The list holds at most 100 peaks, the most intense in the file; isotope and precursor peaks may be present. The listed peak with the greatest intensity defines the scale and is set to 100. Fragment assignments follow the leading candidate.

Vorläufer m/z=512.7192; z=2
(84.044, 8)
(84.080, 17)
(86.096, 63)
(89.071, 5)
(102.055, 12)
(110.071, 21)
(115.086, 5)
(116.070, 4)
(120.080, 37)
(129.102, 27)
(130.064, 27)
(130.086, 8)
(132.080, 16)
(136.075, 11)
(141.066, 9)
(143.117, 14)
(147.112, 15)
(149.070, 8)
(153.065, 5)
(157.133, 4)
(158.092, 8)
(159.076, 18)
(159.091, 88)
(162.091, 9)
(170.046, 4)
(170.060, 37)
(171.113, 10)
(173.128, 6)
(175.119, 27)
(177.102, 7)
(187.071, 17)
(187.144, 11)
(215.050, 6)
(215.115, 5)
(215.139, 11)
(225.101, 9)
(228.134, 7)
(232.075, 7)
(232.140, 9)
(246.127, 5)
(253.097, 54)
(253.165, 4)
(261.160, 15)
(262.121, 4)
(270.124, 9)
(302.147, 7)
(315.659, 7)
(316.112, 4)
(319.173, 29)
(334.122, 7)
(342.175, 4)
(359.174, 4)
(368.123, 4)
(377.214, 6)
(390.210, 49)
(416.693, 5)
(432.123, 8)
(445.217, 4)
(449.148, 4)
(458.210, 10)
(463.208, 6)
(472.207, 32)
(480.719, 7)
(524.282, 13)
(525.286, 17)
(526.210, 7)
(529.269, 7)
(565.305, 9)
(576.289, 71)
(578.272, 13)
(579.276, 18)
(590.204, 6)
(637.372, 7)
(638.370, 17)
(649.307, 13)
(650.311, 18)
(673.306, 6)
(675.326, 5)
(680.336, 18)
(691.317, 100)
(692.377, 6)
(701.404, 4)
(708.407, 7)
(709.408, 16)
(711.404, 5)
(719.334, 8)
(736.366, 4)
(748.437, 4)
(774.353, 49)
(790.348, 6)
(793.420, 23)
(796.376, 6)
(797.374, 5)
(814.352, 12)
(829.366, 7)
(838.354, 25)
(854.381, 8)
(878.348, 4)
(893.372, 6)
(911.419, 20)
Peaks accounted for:
mz,ion
175.119,y_1
232.140,y_2
319.173,y_3
390.210,y_4
576.289,y_5
691.317,y_6
838.354,y_7
334.122,b_2
449.148,b_3
158.092,y_1-NH3
215.115,y_2-NH3
302.147,y_3-NH3
673.306,y_6-H2O
774.353,y_7-CH4SO
270.124,b_2-CH4SO
316.112,b_2-H2O
480.719,p-CH4SO^2+
159.091,W immonium
Best candidate: WM[Oxidation]DWASGR
Conf.: 99%
Modifications: oxidation on M2
Precursor mass error: +0.6 ppm
Bond coverage: 7 of 7
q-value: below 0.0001
Protein match: Transmembrane protein (TGME49_258870, S8F787)
Position in protein: 833-840
Apparently also in the isolation window: LGGFAGASMGR, 2+, precursor 512.26. Ions: b_2 171.113, b_3 228.134, y_6 578.272, y_7 649.307, y_8 796.376

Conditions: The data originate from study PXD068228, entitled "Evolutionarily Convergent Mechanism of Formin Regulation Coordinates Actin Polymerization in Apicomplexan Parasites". Origin (species): Toxoplasma gondii ME49. Digested with trypsin. The instrument in this experiment was Orbitrap Eclipse.